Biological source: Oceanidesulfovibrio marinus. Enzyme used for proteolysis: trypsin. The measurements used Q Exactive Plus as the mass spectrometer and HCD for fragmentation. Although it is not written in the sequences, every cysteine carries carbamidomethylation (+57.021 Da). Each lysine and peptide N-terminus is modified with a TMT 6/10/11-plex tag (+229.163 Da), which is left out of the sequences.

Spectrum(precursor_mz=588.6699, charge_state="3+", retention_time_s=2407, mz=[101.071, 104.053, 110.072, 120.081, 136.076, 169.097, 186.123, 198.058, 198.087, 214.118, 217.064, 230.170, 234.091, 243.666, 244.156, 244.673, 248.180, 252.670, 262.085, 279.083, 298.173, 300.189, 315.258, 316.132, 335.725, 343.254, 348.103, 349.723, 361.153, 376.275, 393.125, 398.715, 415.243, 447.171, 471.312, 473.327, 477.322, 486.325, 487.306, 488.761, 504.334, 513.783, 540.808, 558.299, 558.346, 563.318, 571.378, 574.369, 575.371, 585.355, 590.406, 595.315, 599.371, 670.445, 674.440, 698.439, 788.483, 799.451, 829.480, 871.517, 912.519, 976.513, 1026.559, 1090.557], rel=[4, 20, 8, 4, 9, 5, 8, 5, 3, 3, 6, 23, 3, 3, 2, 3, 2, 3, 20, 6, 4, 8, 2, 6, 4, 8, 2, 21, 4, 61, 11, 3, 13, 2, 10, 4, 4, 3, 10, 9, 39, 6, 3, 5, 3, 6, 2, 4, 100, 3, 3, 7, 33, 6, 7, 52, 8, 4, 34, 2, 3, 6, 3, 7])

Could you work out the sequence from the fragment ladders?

Precursor: m/z 588.6699; charge: 3+; neutral mass: 1762.988 Da.

y ions read from the C-terminal end; the starting point is water plus a proton (19.018):
y1 376.275: +357.257 = K(+229.16)
y2 504.334: +128.059 = Q
y3 575.371: +71.037 = A
y4 674.440: +99.069 = V
y5 788.483: +114.043 = N
Remainder from the last y ion to MH+: 975.51 = a stretch of undetermined residues

b ladder as read from the N-terminus, with a proton (1.007) as the base:
b1 343.254: +342.247 = L/I with the terminal +229.16
b2 471.312: +128.058 = Q
b3 599.371: +128.059 = Q
b4 698.439: +99.068 = V
b5 829.480: +131.041 = M
b6 976.513: +147.033 = M(+15.99)
b7 1090.557: +114.044 = N

The spectrum is assigned to LQQVMM(ox)NVAQK, calculated mass 1762.984 Da. Caveat: nothing in these steps tells L from I.

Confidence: almost certain
Explained peaks: 376.275: y1, 504.334: y2, 252.670: y2++, 575.371: y3, 674.440: y4, 788.483: y5, 343.254: b1, 471.312: b2, 599.371: b3, 698.439: b4, 829.480: b5, 976.513: b6, 1090.557: b7, 486.325: y2-H2O, 487.306: y2-NH3, 244.156: y2-NH3++, 558.346: y3-NH3, 871.517: y6-CH4SO, 912.519: b6-CH4SO, 1026.559: b7-CH4SO, 315.258: a1, 571.378: a3, 670.445: a4, 186.123: internal NV-CO, 214.118: internal NV, 234.091: internal M(ox)N-CO, 262.085: internal M(ox)N, 279.083: internal MM(ox), 361.153: internal M(ox)NV, 393.125: internal MM(ox)N, 101.071: Q immonium, 104.053: M immonium, 230.170: intact tag